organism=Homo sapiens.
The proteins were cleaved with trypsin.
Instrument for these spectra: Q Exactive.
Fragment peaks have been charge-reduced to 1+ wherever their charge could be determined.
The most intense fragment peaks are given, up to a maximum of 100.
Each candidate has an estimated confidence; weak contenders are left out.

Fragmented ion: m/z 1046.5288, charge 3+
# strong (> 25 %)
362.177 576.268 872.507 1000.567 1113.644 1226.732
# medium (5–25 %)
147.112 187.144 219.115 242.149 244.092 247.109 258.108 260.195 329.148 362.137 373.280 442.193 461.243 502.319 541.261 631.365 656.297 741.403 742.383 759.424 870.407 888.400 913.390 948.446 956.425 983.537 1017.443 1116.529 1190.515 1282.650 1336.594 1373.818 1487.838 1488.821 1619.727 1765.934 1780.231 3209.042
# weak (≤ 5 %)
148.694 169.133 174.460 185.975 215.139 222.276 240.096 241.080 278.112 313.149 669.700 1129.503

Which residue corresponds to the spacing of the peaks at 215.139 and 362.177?
A difference of 147.038 is observed; it matches methionine (M) with oxidation, residue mass 147.035.

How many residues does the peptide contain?
Length: 26 residues.

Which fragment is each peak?
147.112: y1 +K; 260.195: y2 +L; 373.280: y3 +L; 187.144: y3++; 502.319: y4 +E; 631.365: y5 +E; 759.424: y6 +Q; 872.507: y7 +L; 1000.567: y8 +Q; 1113.644: y9 +L; 1226.732: y10 +L; 1373.818: y11 +F; 1487.838: y12 +N; 215.139: b2 +TL; 362.177: b3 +M[+15.9949]; 461.243: b4 +V; 576.268: b5 +D; 888.400: b8 +PSQ; 1017.443: b9 +E; 1116.529: b10 +V; 741.403: y6-H2O; 983.537: y8-NH3; 870.407: b8-H2O; 219.115: M[+15.9949]V-CO internal; 240.096: QE-H2O internal; 242.149: LQ internal; 244.092: EN internal; 247.109: M[+15.9949]V internal; 258.108: QE internal; 278.112: NY internal; 313.149: PSQ internal; 362.137: M[+15.9949]VD internal; 442.193: PSQE internal; 541.261: PSQEV internal

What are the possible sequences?
TLM[+15.9949]VDPSQEVQENYNFLLQLQEELLK, secure

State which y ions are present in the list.
y1, y2, y3, y4, y5, y6, y7, y8, y9, y10, y11 and y12.